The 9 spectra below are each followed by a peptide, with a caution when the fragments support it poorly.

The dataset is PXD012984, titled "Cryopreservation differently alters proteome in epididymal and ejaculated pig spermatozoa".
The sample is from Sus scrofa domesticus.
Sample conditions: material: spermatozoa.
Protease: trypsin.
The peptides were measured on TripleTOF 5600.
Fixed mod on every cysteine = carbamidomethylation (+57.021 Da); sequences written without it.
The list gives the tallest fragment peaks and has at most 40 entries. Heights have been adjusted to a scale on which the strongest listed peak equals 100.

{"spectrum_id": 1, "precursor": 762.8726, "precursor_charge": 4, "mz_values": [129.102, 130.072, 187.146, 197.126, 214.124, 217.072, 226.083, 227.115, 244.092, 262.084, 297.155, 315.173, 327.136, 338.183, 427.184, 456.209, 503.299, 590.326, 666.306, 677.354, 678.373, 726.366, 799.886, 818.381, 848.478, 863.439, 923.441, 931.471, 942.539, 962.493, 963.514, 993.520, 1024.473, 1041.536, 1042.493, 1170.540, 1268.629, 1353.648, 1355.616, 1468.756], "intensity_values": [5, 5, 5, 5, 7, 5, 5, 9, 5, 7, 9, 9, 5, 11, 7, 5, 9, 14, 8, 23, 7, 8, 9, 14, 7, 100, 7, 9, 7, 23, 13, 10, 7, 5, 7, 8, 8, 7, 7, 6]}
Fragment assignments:
503.299,y4+
590.326,y5+
677.354,y6+
863.439,y7+
962.493,y8+
1468.756,b13+
297.155,b3-H2O+
726.366,b13-NH3++
226.083,int(NE-H2O)
244.092,int(NE)
262.084,int(M[+15.9949]N)
338.183,int(LHS)
Peptide candidates:
* VNTLGQELHSEFIEVM[+15.9949]NEVWSSSQIR: toss-up, 60%

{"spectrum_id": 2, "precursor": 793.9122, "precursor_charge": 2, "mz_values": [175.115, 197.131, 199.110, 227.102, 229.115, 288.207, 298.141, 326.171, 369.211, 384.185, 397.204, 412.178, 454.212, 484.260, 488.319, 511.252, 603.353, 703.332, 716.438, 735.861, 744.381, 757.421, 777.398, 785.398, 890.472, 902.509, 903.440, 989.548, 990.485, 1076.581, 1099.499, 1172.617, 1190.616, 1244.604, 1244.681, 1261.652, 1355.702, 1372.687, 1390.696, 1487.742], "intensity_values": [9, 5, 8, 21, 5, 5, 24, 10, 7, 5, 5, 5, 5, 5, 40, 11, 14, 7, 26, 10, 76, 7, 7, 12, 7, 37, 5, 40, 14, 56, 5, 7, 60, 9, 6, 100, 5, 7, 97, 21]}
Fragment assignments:
288.207,y2+
488.319,y4+
603.353,y5+
716.438,y6+
902.509,y7+
989.548,y8+
1076.581,y9+
1190.616,y10+
1261.652,y11+
1390.696,y12+
1487.742,y13+
744.381,y13++
197.131,b2+
326.171,b3+
397.204,b4+
511.252,b5+
1099.499,b10+
1172.617,y10-H2O+
1244.604,y11-NH3+
1372.687,y12-H2O+
735.861,y13-NH3++
369.211,a4+
785.398,prec-NH3++
227.102,int(PE)
298.141,int(PEA)
Peptide candidates:
* VPEANSSWLDTVIR: near certain, 99%

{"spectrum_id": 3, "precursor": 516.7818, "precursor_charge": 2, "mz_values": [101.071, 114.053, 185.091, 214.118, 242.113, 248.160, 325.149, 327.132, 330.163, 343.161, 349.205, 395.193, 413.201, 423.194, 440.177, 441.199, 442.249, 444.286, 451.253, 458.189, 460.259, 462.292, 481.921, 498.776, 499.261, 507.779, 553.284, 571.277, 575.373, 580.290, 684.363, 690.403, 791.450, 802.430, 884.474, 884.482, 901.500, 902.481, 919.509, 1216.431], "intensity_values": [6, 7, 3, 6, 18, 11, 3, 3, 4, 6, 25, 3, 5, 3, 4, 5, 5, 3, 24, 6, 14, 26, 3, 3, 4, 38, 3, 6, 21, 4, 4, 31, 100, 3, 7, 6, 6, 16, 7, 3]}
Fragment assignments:
248.160,y2+
349.205,y3+
462.292,y4+
575.373,y5+
690.403,y6+
791.450,y7+
919.509,y8+
460.259,y8++
114.053,b1+
242.113,b2+
343.161,b3+
458.189,b4+
571.277,b5+
684.363,b6+
444.286,y4-H2O+
901.500,y8-H2O+
902.481,y8-NH3+
451.253,y8-H2O++
325.149,b3-H2O+
440.177,b4-H2O+
214.118,a2+
507.779,prec-H2O++
330.163,int(TDI)
101.071,imm. Q
Peptide candidates:
* [+42.0106]-AQTDILTTK: near certain, 99%

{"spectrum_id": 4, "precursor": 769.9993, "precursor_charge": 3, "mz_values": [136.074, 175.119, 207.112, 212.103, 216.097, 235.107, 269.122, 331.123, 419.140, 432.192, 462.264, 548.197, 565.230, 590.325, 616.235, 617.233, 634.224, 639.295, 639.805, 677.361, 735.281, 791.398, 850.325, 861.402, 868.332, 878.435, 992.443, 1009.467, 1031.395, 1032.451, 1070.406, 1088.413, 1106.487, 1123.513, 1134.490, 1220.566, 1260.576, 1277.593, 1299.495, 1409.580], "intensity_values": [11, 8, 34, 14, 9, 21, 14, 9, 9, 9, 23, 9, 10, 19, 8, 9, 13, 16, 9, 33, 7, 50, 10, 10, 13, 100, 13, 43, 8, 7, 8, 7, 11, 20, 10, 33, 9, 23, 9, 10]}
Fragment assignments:
175.119,y1+
462.264,y4+
590.325,y5+
677.361,y6+
791.398,y7+
878.435,y8+
1009.467,y9+
1123.513,y10+
1220.566,y11+
1277.593,y12+
639.295,y12++
235.107,b2+
565.230,b5+
868.332,b8+
1031.395,b9+
1088.413,b10+
1299.495,b12+
861.402,y8-NH3+
992.443,y9-NH3+
1106.487,y10-NH3+
1260.576,y12-NH3+
432.192,b4-H2O+
548.197,b5-NH3+
735.281,b7-H2O+
850.325,b8-H2O+
1070.406,b10-H2O+
207.112,a2+
212.103,int(PN)
216.097,int(SQ)
269.122,int(GPN)
331.123,int(SQD)
419.140,int(DSTD)
136.074,imm. Y
Peptide candidates:
* SFSQDSTDYGPNMSNSQSSLR: near certain, 99%

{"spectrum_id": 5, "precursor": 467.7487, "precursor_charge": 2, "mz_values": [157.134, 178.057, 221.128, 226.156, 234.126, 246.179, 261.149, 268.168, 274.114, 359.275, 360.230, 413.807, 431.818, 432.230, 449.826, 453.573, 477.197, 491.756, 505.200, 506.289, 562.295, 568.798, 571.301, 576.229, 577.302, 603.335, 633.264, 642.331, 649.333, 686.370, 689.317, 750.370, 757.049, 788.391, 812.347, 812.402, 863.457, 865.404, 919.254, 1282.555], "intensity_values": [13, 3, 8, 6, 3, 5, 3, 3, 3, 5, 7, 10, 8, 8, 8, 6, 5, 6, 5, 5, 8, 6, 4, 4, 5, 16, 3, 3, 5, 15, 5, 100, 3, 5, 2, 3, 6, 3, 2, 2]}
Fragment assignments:
246.179,y2+
603.335,y5+
750.370,y6+
863.457,y7+
432.230,y7++
576.229,b5+
689.317,b6+
788.391,b7+
686.370,y6-CH4SO+
157.134,a2+
Peptide candidates:
* ALM[+15.9949]DEIVK: near certain, 99%

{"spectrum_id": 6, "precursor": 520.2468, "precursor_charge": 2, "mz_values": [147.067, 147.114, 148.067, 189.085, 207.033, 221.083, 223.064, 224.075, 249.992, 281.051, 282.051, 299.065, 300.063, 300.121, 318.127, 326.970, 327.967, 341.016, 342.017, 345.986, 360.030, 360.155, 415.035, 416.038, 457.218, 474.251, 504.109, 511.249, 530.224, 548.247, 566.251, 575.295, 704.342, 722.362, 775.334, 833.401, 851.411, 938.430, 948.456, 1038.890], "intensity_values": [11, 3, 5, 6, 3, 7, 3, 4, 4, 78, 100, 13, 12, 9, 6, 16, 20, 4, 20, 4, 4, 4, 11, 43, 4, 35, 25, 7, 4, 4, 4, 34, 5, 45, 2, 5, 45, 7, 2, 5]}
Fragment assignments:
474.251,y4+
575.295,y5+
722.362,y6+
851.411,y7+
938.430,y8+
189.085,b2+
318.127,b3+
566.251,b5+
457.218,y4-NH3+
704.342,y6-H2O+
833.401,y7-H2O+
300.121,b3-H2O+
511.249,prec-H2O++
Peptide candidates:
* TSEFTPMAR: near certain, 99%

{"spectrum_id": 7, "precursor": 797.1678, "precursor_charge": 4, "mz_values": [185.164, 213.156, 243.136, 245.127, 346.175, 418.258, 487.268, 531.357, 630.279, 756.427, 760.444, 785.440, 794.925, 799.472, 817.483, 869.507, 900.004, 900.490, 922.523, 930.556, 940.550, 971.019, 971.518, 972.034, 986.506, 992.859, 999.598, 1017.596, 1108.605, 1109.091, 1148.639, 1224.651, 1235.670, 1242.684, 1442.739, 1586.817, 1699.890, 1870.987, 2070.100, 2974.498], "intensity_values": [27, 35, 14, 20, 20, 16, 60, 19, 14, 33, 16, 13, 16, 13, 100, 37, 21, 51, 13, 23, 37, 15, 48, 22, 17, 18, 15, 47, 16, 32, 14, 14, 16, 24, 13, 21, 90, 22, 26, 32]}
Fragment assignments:
1586.817,y13+
1699.890,y14+
900.004,y15++
971.019,y17++
1108.605,y19++
213.156,b2+
940.550,y8-H2O+
185.164,a2+
Peptide candidates:
* LVEEQENKFQAAVLEELQELSNEALRR: toss-up, 60%

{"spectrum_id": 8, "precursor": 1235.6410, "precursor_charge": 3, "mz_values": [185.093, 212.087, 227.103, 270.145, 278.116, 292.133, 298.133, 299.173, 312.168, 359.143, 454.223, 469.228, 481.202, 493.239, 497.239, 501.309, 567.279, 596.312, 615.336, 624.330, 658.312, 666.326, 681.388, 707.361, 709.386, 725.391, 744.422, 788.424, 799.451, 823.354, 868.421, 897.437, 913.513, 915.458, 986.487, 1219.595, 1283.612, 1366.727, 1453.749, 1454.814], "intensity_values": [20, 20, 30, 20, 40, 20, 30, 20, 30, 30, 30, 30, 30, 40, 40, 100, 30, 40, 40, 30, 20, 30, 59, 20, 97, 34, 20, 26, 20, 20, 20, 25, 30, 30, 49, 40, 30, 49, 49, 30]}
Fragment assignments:
501.309,y5+
615.336,y6+
913.513,y9+
1366.727,y13+
1453.749,y14+
497.239,b5+
709.386,b7+
299.173,y6-H2O++
725.391,y7-H2O+
788.424,b8-H2O+
681.388,a7+
624.330,int(PIGDQL)
Peptide candidates:
* LPDGNIVPIGDQLYQAPEALFSPDQLGIQNPGLSK: toss-up, 60%

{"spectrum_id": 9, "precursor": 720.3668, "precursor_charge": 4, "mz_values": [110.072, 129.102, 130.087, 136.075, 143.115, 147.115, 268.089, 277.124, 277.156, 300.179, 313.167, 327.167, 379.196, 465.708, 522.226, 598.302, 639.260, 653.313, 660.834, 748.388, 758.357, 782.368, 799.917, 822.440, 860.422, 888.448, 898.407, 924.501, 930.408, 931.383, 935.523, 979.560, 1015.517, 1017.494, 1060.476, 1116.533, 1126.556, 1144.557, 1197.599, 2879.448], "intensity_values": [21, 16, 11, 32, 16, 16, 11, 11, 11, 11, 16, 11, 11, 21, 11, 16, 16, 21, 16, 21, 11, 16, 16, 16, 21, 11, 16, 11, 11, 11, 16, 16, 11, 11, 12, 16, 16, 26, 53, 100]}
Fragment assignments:
147.115,y1+
758.357,y6+
1197.599,y9+
653.313,b5+
327.167,b5++
930.408,b7+
465.708,b7++
1144.557,b9+
129.102,y1-H2O+
130.087,y1-NH3+
1126.556,b9-H2O+
110.072,imm. H
136.075,imm. Y
Peptide candidates:
* DRFPHYNLTHSLSLPWRPSTYYK: very likely, 90%